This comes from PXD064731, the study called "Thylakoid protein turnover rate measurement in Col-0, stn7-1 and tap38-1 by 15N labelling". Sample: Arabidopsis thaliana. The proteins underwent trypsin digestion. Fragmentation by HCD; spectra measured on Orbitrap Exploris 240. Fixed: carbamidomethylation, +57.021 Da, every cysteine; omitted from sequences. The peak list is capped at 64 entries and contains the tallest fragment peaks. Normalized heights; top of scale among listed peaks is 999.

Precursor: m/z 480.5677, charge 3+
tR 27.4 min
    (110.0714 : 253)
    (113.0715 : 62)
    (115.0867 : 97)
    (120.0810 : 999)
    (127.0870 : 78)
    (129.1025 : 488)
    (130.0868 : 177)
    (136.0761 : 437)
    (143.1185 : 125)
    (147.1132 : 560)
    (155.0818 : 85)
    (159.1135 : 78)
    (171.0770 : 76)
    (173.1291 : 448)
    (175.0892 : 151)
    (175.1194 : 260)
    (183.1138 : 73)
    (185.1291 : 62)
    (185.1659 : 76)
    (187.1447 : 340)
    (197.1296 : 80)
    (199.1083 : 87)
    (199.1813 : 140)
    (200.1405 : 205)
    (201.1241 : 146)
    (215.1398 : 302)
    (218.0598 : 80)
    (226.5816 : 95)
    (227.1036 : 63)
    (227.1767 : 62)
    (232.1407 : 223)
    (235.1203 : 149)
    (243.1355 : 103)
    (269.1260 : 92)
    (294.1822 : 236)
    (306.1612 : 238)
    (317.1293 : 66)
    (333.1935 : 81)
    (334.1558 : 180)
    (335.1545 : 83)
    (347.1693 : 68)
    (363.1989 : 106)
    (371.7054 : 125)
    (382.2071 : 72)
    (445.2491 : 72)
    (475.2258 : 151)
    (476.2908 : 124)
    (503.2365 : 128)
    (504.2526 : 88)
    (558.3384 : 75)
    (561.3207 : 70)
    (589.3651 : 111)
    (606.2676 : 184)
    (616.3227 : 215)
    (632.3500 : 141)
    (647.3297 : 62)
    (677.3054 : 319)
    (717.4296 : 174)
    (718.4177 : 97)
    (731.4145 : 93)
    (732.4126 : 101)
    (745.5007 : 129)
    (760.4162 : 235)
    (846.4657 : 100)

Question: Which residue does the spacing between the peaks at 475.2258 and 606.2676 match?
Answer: That is a gap of 131.0418, so it matches methionine (M) (residue mass 131.0405).

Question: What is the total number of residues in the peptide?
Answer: A total of 13 residues.

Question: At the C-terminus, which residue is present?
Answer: Arginine (R).

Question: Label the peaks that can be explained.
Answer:
110.07: immonium H
120.08: immonium F
175.12: y1
232.14: y2
235.12: b2
269.13: int(PGN)
347.17: y3
382.21: int(PGNI)
475.23: y4
503.24: b5
606.27: y5
616.32: b6
677.31: y6

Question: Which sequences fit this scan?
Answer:
#1 PHPGNIFAMQDGR: confident